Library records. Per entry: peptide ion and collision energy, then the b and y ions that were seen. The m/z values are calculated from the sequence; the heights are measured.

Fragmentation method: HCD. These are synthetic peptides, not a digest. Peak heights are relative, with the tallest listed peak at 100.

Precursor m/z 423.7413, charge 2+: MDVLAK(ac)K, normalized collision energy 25
147.1128 5 y1
247.0747 83 b2
300.7076 6 y5²⁺
317.2183 15 y2
346.1431 31 b3
388.2554 52 y3
459.2272 2 b4
501.3395 80 y4
600.4079 85 y5
715.4349 100 y6

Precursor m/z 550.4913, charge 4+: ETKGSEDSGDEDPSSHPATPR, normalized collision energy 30
271.1583 4 y5²⁺
272.1717 3 y2
317.1665 16 y9³⁺
339.6877 3 y6²⁺
373.2194 2 y3
383.2037 3 y7²⁺
426.7198 5 y8²⁺
444.2565 1 y4
475.2462 100 y9²⁺
503.7016 2 b10²⁺
532.7596 27 y10²⁺
541.3093 31 y5
597.2809 23 y11²⁺
632.2886 2 b6
643.2645 2 b19³⁺
654.7944 19 y12²⁺
656.9558 2 y19³⁺
678.3682 5 y6
683.3051 23 y13²⁺
726.8211 6 y14²⁺
747.3156 7 b7
765.4002 3 y7
784.3346 1 y15²⁺
834.3476 1 b8
852.4323 2 y8
891.3690 2 b9
949.4850 5 y9
1006.3960 3 b10

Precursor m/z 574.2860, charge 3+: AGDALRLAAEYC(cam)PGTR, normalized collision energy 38
129.0659 12 b2
175.1190 27 y1
215.6241 8 y4²⁺
244.0928 13 b3
276.1666 2 y2
292.6612 2 b6²⁺
295.6394 2 y5²⁺
315.1299 4 b4
333.1881 10 y3
430.2408 100 y4
584.3151 15 b6
590.2715 29 y5
647.3221 6 y11²⁺
697.3992 10 b7
703.8641 11 y12²⁺
739.3826 21 y13²⁺
753.3348 24 y6
768.4363 14 b8
796.8961 15 y14²⁺
825.4069 18 y15²⁺
839.4734 19 b9
882.3774 9 y7
953.4146 8 y8
968.5160 41 b10
1024.4517 5 y9
1131.5793 7 b11
1137.5358 5 y10

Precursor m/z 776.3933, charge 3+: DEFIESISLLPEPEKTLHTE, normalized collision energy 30
148.0604 6 y1
245.0768 100 b2
249.1081 5 y2
386.1670 11 y3
392.1452 69 b3
477.7482 9 y8²⁺
499.2511 2 y4
505.2293 10 b4
542.2695 1 y9²⁺
590.7958 33 y10²⁺
600.2988 2 y5
634.2719 5 b5
647.3379 14 y11²⁺
703.8799 5 y12²⁺
721.3039 2 b6
728.3937 3 y6
747.3959 21 y13²⁺
803.9380 9 y14²⁺
847.4540 20 y15²⁺
911.9753 37 y16²⁺
954.4891 20 y8
968.5173 19 y17²⁺
1034.5040 1 b9
1042.0515 13 y18²⁺
1083.5317 2 y9
1180.5845 64 y10
1293.6685 7 y11

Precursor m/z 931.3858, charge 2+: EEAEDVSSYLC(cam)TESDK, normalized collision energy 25
259.0925 4 b2
330.1296 8 b3
349.1718 13 y3
459.1722 5 b4
478.2144 5 y4
574.1991 6 b5
579.2620 12 y5
673.2675 20 b6
739.2927 22 y6
760.2996 4 b7
802.3433 5 y14²⁺
852.3768 31 y7
1015.4401 20 y8
1102.4722 30 y9
1123.4790 4 b10
1189.5042 100 y10
1288.5725 6 y11
1403.5995 16 y12
1532.6421 4 y13

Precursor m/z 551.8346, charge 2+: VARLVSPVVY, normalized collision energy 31
182.0812 37 y1
281.1496 33 y2
313.7029 1 b6²⁺
362.2292 41 b7²⁺
411.7634 12 b8²⁺
461.2976 5 b9²⁺
477.2708 2 y4
539.3664 7 b5
626.3984 13 b6
723.4512 2 b7
822.5196 100 b8
921.5880 23 b9

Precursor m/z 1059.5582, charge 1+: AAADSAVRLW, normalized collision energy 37
143.0815 11 b2
205.0972 5 y1
214.1186 7 b3
318.1812 12 y2
329.1456 14 b4
416.1776 24 b5
474.2823 8 y3
487.2147 30 b6
573.3508 6 y4
586.2831 10 b7
644.3879 5 y5
731.4199 100 y6
742.3842 40 b8
846.4468 3 y7
855.4683 5 b9

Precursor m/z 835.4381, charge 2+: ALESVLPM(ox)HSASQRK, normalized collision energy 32
185.1284 17 b2
314.1711 10 b3
401.2031 18 b4
500.2715 18 b5
518.3045 3 y4
529.2640 32 y9²⁺
585.8060 19 y10²⁺
589.3416 4 y5
613.3555 7 b6
676.3737 15 y6
678.8563 12 y12²⁺
743.3776 11 y13²⁺
813.4326 15 y7
1057.5208 100 y9
1170.6049 22 y10